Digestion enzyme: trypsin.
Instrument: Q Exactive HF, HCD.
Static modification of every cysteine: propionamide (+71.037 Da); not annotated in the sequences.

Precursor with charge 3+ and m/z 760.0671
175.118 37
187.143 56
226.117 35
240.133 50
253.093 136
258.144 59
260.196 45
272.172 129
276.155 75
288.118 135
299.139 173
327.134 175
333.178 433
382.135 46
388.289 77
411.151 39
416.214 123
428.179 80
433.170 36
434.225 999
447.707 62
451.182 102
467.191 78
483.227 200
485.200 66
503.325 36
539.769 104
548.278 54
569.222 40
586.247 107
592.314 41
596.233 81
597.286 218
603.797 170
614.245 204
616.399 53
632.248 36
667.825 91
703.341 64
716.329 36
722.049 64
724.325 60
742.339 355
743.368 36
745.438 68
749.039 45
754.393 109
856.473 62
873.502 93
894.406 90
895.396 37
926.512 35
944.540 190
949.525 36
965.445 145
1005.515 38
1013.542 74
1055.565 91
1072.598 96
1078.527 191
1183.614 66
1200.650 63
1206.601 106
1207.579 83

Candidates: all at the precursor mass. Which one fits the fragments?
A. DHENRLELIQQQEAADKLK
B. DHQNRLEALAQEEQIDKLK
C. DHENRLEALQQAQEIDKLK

(C)

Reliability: confident
Annotation: 260.196 -> y2; 388.289 -> y3; 503.325 -> y4; 616.399 -> y5; 745.438 -> y6; 873.502 -> y7; 944.540 -> y8; 1072.598 -> y9; 1200.650 -> y10; 1013.542 -> y17++; 253.093 -> b2; 382.135 -> b3; 894.406 -> b7; 447.707 -> b7++; 965.445 -> b8; 483.227 -> b8++; 1078.527 -> b9; 539.769 -> b9++; 1206.601 -> b10; 603.797 -> b10++; 667.825 -> b11++; 703.341 -> b12++; 856.473 -> y7-NH3; 1055.565 -> y9-NH3; 1183.614 -> y10-NH3; 592.314 -> y10-NH3++; 754.393 -> precursor-NH3+++